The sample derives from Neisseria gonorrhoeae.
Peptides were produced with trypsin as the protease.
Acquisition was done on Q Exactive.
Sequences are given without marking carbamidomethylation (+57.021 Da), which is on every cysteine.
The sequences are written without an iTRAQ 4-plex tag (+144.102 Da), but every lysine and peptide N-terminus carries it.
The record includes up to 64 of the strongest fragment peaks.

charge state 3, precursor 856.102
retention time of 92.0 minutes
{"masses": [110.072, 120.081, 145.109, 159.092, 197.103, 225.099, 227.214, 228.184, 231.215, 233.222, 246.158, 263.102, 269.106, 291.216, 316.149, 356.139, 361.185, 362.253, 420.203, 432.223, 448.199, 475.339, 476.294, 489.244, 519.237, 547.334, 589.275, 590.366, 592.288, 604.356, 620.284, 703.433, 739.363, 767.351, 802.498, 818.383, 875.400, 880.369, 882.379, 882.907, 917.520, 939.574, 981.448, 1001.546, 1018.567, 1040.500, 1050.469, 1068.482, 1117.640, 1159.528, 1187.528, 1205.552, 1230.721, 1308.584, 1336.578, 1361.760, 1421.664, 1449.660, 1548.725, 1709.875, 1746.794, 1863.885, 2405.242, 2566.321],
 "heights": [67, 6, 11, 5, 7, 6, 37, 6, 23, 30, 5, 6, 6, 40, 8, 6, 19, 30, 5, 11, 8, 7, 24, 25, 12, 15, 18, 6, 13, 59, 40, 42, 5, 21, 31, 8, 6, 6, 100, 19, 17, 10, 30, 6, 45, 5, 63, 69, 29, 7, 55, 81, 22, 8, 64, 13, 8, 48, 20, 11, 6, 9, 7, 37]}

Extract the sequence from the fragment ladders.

The precursor ion at m/z 856.102 carries charge 3+, so its neutral mass is 2565.284 Da.

Reading from the C-terminal end, the y series starts at water plus a proton (19.018):
y1 291.216: +272.198 = K(+144.10)
y2 362.253: +71.037 = A
y3 476.294: +114.041 = N
y4 547.334: +71.040 = A
y5 604.356: +57.022 = G
y7 802.498: +198.142 = a mass that would fit V + V
y8 917.520: +115.022 = D
y9 1018.567: +101.047 = T
y10 1117.640: +99.073 = V
y11 1230.721: +113.081 = L/I
y12 1361.760: +131.039 = M
What is left from the last y ion to MH+: 1204.53 = a stretch of undetermined residues

In the b series, reading runs from the N-terminus and begins at a proton (1.007):
b1 246.158: +245.151 = T with the terminal +144.10
b2 361.185: +115.027 = D
b3 432.223: +71.038 = A
b4 489.244: +57.021 = G
b5 620.284: +131.040 = M
b6 767.351: +147.067 = F
b7 882.379: +115.028 = D
b8 981.448: +99.069 = V
b9 1068.482: +87.034 = S
b11 1336.578: +268.096 = a gap (could be H + M, in either order)
b12 1449.660: +113.082 = L/I
b13 1548.725: +99.065 = V
b(n) 1863.885: +315.160 = a stretch of undetermined residues

From b 1068.482, y 1361.760 and the neutral mass: 137.06 = H
From b 1863.885, y 802.498 and the neutral mass: 99.08 = V
From b 1863.885, y 604.356 and the neutral mass: 99.06 = V

Peptide match TDAGMFDVSHMLVTDVVGANAK; calc. mass 2565.281 Da. Caveat: nothing in these steps tells L from I.

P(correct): 99%
Fragment assignments:
* 110.072 = immonium H
* 120.081 = immonium F
* 145.109 = tag ion
* 197.103 = internal SH-CO
* 225.099 = internal SH
* 246.158 = b1
* 263.102 = internal FD
* 269.106 = internal HM
* 291.216 = y1
* 316.149 = internal VTD
* 356.139 = internal SHM
* 361.185 = b2
* 362.253 = y2
* 432.223 = b3
* 476.294 = y3
* 489.244 = b4
* 547.334 = y4
* 592.288 = a5
* 604.356 = y5
* 620.284 = b5
* 739.363 = a6
* 767.351 = b6
* 802.498 = y7
* 882.379 = b7
* 882.907 = b15(2+)
* 917.520 = y8
* 981.448 = b8
* 1001.546 = y9-NH3
* 1018.567 = y9
* 1050.469 = b9-H2O
* 1068.482 = b9
* 1117.640 = y10
* 1187.528 = b10-H2O
* 1230.721 = y11
* 1308.584 = a11
* 1336.578 = b11
* 1361.760 = y12
* 1421.664 = a12
* 1449.660 = b12
* 1548.725 = b13
* 1746.794 = b15-H2O
* 1863.885 = b16